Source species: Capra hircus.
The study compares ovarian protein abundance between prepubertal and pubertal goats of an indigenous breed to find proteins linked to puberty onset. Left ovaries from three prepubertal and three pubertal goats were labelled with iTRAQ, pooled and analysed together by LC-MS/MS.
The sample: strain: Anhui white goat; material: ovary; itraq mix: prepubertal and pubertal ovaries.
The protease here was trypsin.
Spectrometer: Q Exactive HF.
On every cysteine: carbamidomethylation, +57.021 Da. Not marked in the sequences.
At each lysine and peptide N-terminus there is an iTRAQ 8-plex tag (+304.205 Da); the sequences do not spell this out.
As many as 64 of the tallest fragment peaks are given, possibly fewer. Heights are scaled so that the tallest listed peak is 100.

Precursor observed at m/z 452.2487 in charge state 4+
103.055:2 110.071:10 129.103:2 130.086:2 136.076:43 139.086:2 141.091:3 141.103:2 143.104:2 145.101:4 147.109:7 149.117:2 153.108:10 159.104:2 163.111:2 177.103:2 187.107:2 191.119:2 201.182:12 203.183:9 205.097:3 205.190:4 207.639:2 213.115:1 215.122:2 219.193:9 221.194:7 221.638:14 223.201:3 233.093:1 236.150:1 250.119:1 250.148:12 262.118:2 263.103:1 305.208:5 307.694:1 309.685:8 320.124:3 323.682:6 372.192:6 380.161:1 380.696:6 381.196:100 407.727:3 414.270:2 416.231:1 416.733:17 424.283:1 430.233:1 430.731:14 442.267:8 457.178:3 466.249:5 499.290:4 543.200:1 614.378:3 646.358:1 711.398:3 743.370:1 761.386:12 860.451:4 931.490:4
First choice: HGFDVAFNYK [firm, 99%]
Chemical formula: C71[13C]14H124N20[15N]2O21 | Error: -3.6 ppm | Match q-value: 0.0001 | Observed mass: 1804.966 Da | Order not shown by the fragments: F7-N8, Y9-K10
Labelled peaks: 110.071 is imm. H, 136.076 is imm. Y, 177.103 is int(GF-CO), 205.097 is int(GF), 221.638 is b1++, 250.148 is b2++, 262.118 is int(FN), 263.103 is int(FD), 307.694 is y2++, 320.124 is int(GFD), 323.682 is b3++, 372.192 is b4-H2O++, 381.196 is b4++, 414.270 is a1+, 430.731 is b5++, 442.267 is b1+, 466.249 is b6++, 499.290 is b2+, 614.378 is y2+, 646.358 is b3+, 711.398 is y3-NH3+, 743.370 is b4-H2O+, 761.386 is b4+, 860.451 is b5+, 931.490 is b6+